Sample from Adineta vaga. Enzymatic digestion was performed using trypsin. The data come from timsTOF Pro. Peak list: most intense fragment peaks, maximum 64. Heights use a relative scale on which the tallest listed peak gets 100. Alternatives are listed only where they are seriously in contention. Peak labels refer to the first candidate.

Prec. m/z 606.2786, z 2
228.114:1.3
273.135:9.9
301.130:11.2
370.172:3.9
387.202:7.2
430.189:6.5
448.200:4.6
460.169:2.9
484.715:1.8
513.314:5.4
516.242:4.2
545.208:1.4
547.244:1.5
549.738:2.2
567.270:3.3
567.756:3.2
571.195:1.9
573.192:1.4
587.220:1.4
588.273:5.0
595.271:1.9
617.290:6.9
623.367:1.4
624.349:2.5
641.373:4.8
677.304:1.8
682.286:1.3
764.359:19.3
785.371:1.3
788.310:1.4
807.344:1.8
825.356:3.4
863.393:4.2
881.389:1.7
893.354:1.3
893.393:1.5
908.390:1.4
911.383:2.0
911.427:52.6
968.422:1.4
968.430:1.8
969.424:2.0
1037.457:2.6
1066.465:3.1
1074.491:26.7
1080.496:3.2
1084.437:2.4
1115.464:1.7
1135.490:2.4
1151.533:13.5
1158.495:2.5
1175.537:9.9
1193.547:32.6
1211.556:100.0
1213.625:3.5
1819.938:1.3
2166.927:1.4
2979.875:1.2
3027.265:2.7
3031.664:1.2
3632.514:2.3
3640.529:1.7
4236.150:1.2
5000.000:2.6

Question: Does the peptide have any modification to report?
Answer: Nope.

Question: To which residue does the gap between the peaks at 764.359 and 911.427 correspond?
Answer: Between the peaks lies a gap of 147.068, matching phenylalanine (F), for which the residue mass is 147.068.

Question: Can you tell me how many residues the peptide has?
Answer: 9 residues long.

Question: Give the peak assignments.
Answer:
precursor 1211.556
y7 911.427
y8 1074.491
y6 764.359
b2 301.130
a2 273.135
y3 387.202
y5 617.290
b3-H2O 430.189
b3 448.200
y4 516.242
y3-NH3 370.172
b6 825.356
a4 567.270
b4 595.271
b6-H2O 807.344

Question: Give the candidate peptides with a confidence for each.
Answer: HYFFTEPDR 0.99

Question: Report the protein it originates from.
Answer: Peptidase metallopeptidase domain-containing protein (EDS130_LOCUS8327, A0A813XY91, Adineta ricciae), residues 787 to 795; it is shared, with other genes numbering 17.

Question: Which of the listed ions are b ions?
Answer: b2, b3, b4 and b6.

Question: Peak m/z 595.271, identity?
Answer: The ion observed at m/z 595.271 is b4. It represents the first 4 residues (HYFF), charge 1+.